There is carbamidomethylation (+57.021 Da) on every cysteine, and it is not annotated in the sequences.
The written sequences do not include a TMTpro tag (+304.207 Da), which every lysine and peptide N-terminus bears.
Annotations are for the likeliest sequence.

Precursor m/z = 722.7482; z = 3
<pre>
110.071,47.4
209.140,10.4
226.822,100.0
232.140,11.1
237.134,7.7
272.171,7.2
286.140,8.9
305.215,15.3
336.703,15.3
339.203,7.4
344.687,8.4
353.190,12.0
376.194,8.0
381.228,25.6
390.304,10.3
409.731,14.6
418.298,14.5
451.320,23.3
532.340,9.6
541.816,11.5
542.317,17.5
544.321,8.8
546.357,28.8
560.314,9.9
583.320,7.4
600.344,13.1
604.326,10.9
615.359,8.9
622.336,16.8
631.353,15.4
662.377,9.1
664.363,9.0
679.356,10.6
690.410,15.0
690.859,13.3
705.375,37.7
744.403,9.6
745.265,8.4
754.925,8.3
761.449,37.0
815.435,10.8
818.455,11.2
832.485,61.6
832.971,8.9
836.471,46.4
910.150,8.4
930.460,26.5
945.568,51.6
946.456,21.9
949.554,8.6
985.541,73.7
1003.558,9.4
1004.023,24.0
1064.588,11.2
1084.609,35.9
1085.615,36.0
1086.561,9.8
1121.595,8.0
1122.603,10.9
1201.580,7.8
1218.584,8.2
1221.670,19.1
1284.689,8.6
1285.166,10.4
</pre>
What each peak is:
- imm. H, 110.071
- tag ion, 305.215
- internal PQL, 339.203
- b2, 532.340
- b8²⁺, 541.816
- y5-NH3, 583.320
- y5, 600.344
- b4, 690.410
- b5, 761.449
- y7, 815.435
- b6, 832.485
- b7, 945.568
- y9, 985.541
- y10, 1084.609
- y10+i, 1085.615
- y11, 1221.670
Peptide: NLSAAALHVGLSQPQLSR (confidence 95%)
Modified residues: only the fixed ones
Formula: C88[13C]7H161N27[15N]2O28
Calculated monoisotopic mass: 2165.2241 Da
Precursor error: -0.6 ppm
Explained intensity: 38%
Protein's organism: Bdellovibrio bacteriovorus
Residues the ladder does not order: N1-L2, S3-A4, G10-L11, S12-Q13, P14-R18
Probable co-eluting peptide: DTTTIIDGVGEESAIQGR/3 at m/z 722.71, with y2 232.140, y5 544.321, b3 622.336, y6 631.353, b5 836.471, y9 946.456, b6 949.554, b8 1121.595

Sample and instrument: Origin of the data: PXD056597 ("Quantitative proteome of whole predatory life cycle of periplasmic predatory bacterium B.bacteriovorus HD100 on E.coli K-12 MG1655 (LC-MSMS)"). Species of origin: Bdellovibrio bacteriovorus HD100. Recorded for this sample: strain: HD100 and K-12 MG1655; material: cell pellet; genotype: wild type; medium: Ca/HEPES buffer. Protein digestion was performed with trypsin. The peptides were measured on Orbitrap Fusion Lumos.